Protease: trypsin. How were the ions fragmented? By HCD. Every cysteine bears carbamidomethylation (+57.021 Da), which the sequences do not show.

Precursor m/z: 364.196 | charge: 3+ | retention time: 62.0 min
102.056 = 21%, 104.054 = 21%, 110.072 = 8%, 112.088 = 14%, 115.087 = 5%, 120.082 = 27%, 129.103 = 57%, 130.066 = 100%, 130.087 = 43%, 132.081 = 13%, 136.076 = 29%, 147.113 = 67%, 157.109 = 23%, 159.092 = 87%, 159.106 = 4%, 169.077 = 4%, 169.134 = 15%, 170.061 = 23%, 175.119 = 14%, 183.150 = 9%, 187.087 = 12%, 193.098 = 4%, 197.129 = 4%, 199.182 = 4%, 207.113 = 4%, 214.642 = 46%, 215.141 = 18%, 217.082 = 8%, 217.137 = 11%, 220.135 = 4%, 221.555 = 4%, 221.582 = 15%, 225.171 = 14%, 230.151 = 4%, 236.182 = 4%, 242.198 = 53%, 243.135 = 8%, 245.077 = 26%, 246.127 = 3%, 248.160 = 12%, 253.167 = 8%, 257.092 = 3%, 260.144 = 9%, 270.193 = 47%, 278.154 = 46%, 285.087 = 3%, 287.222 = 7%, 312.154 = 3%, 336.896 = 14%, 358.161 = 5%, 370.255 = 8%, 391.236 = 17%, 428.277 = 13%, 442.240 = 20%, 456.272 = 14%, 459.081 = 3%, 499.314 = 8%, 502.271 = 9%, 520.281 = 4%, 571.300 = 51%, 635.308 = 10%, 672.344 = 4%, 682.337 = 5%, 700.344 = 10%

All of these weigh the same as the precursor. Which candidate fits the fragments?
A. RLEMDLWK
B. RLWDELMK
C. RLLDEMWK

Answer: B
Matches (b and y ions) = 2 for A, 9 for B and 2 for C.

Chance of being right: 0.99
Fragment ions: 147.113 is y1, 278.154 is y2, 391.236 is y3, 520.281 is y4, 635.308 is y5, 270.193 is b2, 456.272 is b3, 571.300 is b4, 700.344 is b5, 129.103 is y1-H2O, 130.087 is y1-NH3, 260.144 is y2-H2O, 502.271 is y4-H2O, 253.167 is b2-NH3, 682.337 is b5-H2O, 242.198 is a2, 428.277 is a3, 672.344 is a5, 215.141 is int EL-CO, 217.082 is int DE-CO, 243.135 is int EL, 245.077 is int DE, 358.161 is int DEL, 102.056 is E immonium, 104.054 is M immonium, 112.088 is R-NH3 immonium, 159.092 is W immonium